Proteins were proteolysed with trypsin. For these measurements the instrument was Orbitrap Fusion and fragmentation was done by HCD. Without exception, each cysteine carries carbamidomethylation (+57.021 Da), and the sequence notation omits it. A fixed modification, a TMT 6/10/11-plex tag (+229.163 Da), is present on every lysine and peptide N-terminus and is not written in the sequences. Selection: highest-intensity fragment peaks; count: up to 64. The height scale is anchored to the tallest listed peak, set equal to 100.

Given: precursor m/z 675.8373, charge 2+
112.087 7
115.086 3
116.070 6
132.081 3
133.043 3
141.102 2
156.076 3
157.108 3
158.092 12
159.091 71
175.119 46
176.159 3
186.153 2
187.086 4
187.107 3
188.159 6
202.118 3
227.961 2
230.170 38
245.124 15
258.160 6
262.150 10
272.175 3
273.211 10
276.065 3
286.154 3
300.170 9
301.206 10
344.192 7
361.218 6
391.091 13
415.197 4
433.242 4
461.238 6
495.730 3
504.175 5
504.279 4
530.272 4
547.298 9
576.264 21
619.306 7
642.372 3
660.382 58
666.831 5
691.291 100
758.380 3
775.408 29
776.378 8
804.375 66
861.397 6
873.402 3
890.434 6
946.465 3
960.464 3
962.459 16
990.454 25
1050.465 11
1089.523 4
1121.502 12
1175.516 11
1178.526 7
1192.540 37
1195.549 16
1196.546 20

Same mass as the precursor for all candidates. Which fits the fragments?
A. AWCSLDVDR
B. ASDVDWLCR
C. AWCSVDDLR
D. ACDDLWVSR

D: ACDDLWVSR. Matched b and y ions: 4 for A, 3 for B, 3 for C and 15 for D.

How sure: near certain, 99%
Fragment ions: 112.087 immonium R-NH3 | 133.043 immonium C(cam) | 157.108 y1-H2O+ | 158.092 y1-NH3+ | 159.091 immonium W | 175.119 y1+ | 187.107 int VS | 230.170 tag ion | 245.124 y2-NH3+ | 258.160 int WV-CO | 262.150 y2+ | 272.175 int LW-CO | 273.211 a1+ | 276.065 int CD | 286.154 int WV | 300.170 int LW | 301.206 b1+ | 344.192 y3-NH3+ | 361.218 y3+ | 391.091 int CDD | 415.197 int DLW | 433.242 a2+ | 461.238 b2+ | 504.175 int CDDL | 530.272 y4-NH3+ | 547.298 y4+ | 576.264 b3+ | 642.372 y5-H2O+ | 660.382 y5+ | 666.831 precursor-H2O++ | 691.291 b4+ | 758.380 y6-NH3+ | 775.408 y6+ | 776.378 a5+ | 804.375 b5+ | 873.402 y7-NH3+ | 890.434 y7+ | 962.459 a6+ | 990.454 b6+ | 1050.465 y8+ | 1089.523 b7+